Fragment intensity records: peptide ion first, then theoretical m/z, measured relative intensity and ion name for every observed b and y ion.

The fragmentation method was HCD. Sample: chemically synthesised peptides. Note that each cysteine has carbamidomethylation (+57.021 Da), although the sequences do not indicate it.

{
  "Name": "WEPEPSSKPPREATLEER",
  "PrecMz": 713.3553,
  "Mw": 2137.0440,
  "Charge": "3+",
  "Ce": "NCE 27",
  "peaks": [[175.12, 4, "y1"], [217.11, 1, "y3²⁺"], [304.16, 3, "y2"], [316.13, 15, "b2"], [542.22, 1, "b4"], [599.31, 4, "y10²⁺"], [706.88, 1, "y12²⁺"], [750.39, 2, "y13²⁺"], [798.92, 47, "y14²⁺"], [863.44, 3, "y15²⁺"], [911.97, 100, "y16²⁺"], [917.95, 1, "b16²⁺"], [976.49, 2, "y17²⁺"]]
}

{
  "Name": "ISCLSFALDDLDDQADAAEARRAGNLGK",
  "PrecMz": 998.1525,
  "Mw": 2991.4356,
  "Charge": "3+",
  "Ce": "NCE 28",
  "peaks": [[147.11, 2, "y1"], [201.12, 24, "b2"], [280.16, 3, "y6²⁺"], [361.15, 93, "b3"], [471.78, 4, "y9²⁺"], [474.24, 22, "b4"], [561.27, 14, "b5"], [607.34, 27, "y12²⁺"], [664.86, 4, "y13²⁺"], [700.37, 7, "y14²⁺"], [708.34, 7, "b6"], [764.40, 44, "y15²⁺"], [779.38, 16, "b7"], [821.92, 40, "y16²⁺"], [879.43, 19, "y17²⁺"], [892.46, 4, "b8"], [935.97, 36, "y18²⁺"], [942.56, 5, "y9"], [993.49, 41, "y19²⁺"], [1051.00, 76, "y20²⁺"], [1107.54, 80, "y21²⁺"], [1143.06, 91, "y22²⁺"], [1213.68, 14, "y12"], [1216.59, 62, "y23²⁺"], [1217.57, 100, "b22²⁺"], [1260.11, 90, "y24²⁺"], [1316.65, 24, "y25²⁺"], [1396.67, 5, "y26²⁺"], [1440.18, 4, "y27²⁺"]]
}

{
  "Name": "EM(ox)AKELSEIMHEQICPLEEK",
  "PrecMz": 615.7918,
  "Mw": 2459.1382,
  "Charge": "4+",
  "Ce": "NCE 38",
  "peaks": [[147.11, 29, "y1"], [276.16, 21, "y2"], [277.09, 3, "b2"], [308.17, 2, "y5²⁺"], [388.19, 7, "y6²⁺"], [405.20, 17, "y3"], [476.22, 2, "b4"], [518.28, 16, "y4"], [605.26, 5, "b5"], [615.33, 100, "y5"], [641.81, 6, "y10²⁺"], [658.30, 6, "b11²⁺"], [718.34, 2, "b6"], [722.83, 11, "b12²⁺"], [763.87, 6, "y12²⁺"], [775.37, 13, "y6"], [786.86, 7, "b13²⁺"], [888.45, 2, "y7"], [1145.55, 2, "y9"]]
}

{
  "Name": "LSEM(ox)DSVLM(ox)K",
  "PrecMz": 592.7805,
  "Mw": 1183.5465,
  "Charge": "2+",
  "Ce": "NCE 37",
  "peaks": [[147.11, 39, "y1"], [201.12, 37, "b2"], [294.15, 100, "y2"], [330.17, 8, "b3"], [407.23, 88, "y3"], [428.20, 7, "y7²⁺"], [492.72, 1, "y8²⁺"], [506.30, 24, "y4"], [536.24, 1, "y9²⁺"], [592.23, 4, "b5"], [593.33, 42, "y5"], [679.26, 2, "b6"], [708.36, 47, "y6"], [778.33, 5, "b7"], [855.40, 21, "y7"], [984.44, 6, "y8"], [1071.47, 12, "y9"]]
}

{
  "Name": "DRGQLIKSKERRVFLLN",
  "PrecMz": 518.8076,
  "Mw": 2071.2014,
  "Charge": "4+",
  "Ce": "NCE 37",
  "peaks": [[133.06, 100, "y1"], [246.14, 4, "y2"], [272.14, 3, "b2"], [457.22, 79, "b4"], [459.29, 8, "y7²⁺"], [489.95, 4, "b12³⁺"], [570.30, 87, "b5"], [572.00, 16, "b14³⁺"], [587.86, 4, "y9²⁺"], [601.03, 21, "y15³⁺"], [609.70, 22, "b15³⁺"], [631.37, 43, "y10²⁺"], [647.39, 26, "b16³⁺"], [683.38, 17, "b6"], [695.42, 84, "y11²⁺"], [751.96, 22, "y12²⁺"], [808.50, 4, "y13²⁺"]]
}

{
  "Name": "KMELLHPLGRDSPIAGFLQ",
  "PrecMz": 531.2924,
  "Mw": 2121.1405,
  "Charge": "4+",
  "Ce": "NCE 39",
  "peaks": [[147.08, 100, "y1"], [260.16, 12, "y2"], [376.71, 4, "b6²⁺"], [389.19, 4, "b3"], [430.90, 1, "b11³⁺"], [459.92, 4, "b12³⁺"], [492.27, 4, "b13³⁺"], [502.27, 5, "b4"], [503.27, 2, "y14³⁺"], [529.96, 6, "b14³⁺"], [553.64, 7, "b15³⁺"], [572.65, 9, "b16³⁺"], [615.35, 13, "b5"], [637.35, 1, "y12²⁺"], [645.85, 3, "b11²⁺"], [665.36, 1, "y18³⁺"], [689.37, 12, "b12²⁺"], [737.90, 8, "b13²⁺"], [752.41, 23, "b6"], [754.40, 4, "y14²⁺"], [794.44, 16, "b14²⁺"], [829.96, 7, "b15²⁺"], [849.47, 2, "b7"], [858.47, 33, "b16²⁺"], [932.00, 3, "b17²⁺"], [932.01, 3, "y17²⁺"], [1103.58, 1, "y10"]]
}

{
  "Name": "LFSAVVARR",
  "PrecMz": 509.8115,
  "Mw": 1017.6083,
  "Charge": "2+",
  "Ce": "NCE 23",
  "peaks": [[175.12, 100, "y1"], [261.16, 40, "b2"], [348.19, 14, "b3"], [379.74, 33, "y7²⁺"], [402.26, 15, "y3"], [453.27, 30, "y8²⁺"], [501.33, 51, "y4"], [600.39, 20, "y5"], [671.43, 12, "y6"], [758.46, 53, "y7"], [844.50, 55, "b8"]]
}

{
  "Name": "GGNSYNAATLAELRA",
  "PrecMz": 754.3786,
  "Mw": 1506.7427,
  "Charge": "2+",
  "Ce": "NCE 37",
  "peaks": [[115.05, 7, "b2"], [229.09, 17, "b3"], [246.16, 13, "y2"], [316.13, 21, "b4"], [359.24, 54, "y3"], [387.23, 2, "y7²⁺"], [479.19, 3, "b5"], [488.28, 21, "y4"], [559.32, 35, "y5"], [672.40, 29, "y6"], [773.45, 73, "y7"], [844.49, 100, "y8"], [915.53, 66, "y9"], [1029.57, 90, "y10"], [1192.63, 30, "y11"], [1279.66, 13, "y12"]]
}

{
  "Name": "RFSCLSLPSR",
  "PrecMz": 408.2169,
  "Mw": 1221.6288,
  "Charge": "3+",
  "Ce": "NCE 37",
  "peaks": [[175.12, 67, "y1"], [180.11, 10, "y3²⁺"], [262.15, 19, "y2"], [304.18, 9, "b2"], [359.20, 100, "y3"], [376.18, 4, "b6²⁺"], [391.21, 27, "b3"], [460.24, 25, "y8²⁺"], [472.29, 20, "y4"], [551.24, 55, "b4"], [559.32, 40, "y5"], [664.32, 9, "b5"], [672.40, 3, "y6"], [751.36, 12, "b6"]]
}

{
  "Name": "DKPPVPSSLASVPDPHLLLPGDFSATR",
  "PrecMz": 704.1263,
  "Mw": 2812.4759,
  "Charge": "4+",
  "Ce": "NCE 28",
  "peaks": [[175.12, 2, "y1"], [244.13, 9, "b2"], [276.17, 1, "y2"], [317.68, 1, "b6²⁺"], [347.20, 2, "y3"], [404.71, 2, "b8²⁺"], [425.71, 19, "y8²⁺"], [434.24, 4, "y4"], [438.23, 4, "b4"], [461.26, 5, "b9²⁺"], [482.25, 2, "y9²⁺"], [496.77, 11, "b10²⁺"], [537.30, 19, "b5"], [540.29, 9, "b11²⁺"], [545.95, 3, "y15³⁺"], [581.30, 13, "y5"], [589.82, 4, "b12²⁺"], [663.86, 2, "y12²⁺"], [695.86, 5, "b14²⁺"], [696.33, 4, "y6"], [698.37, 10, "y20³⁺"], [712.39, 74, "y13²⁺"], [721.39, 5, "b7"], [753.35, 4, "y7"], [759.73, 2, "y22³⁺"], [769.90, 4, "y14²⁺"], [808.42, 14, "b8"], [818.43, 100, "y15²⁺"], [850.41, 39, "y8"], [857.46, 5, "y25³⁺"], [867.96, 6, "y16²⁺"], [869.46, 4, "b17²⁺"], [911.48, 29, "y17²⁺"], [921.50, 9, "b9"], [926.00, 3, "b18²⁺"], [947.00, 21, "y18²⁺"], [963.49, 12, "y9"], [982.55, 4, "b19²⁺"], [992.54, 6, "b10"], [1076.57, 8, "y10"], [1079.57, 8, "b11"], [1178.64, 4, "b12"], [1189.66, 5, "y11"]]
}

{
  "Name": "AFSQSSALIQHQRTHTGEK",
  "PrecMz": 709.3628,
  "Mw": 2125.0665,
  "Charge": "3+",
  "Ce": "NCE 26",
  "peaks": [[147.11, 5, "y1"], [219.11, 19, "b2"], [306.14, 7, "b3"], [667.85, 9, "y11²⁺"], [724.39, 9, "y12²⁺"], [759.91, 15, "y13²⁺"], [803.43, 27, "y14²⁺"], [846.93, 84, "b15²⁺"], [846.94, 84, "y15²⁺"], [910.97, 21, "y16²⁺"], [954.49, 100, "y17²⁺"]]
}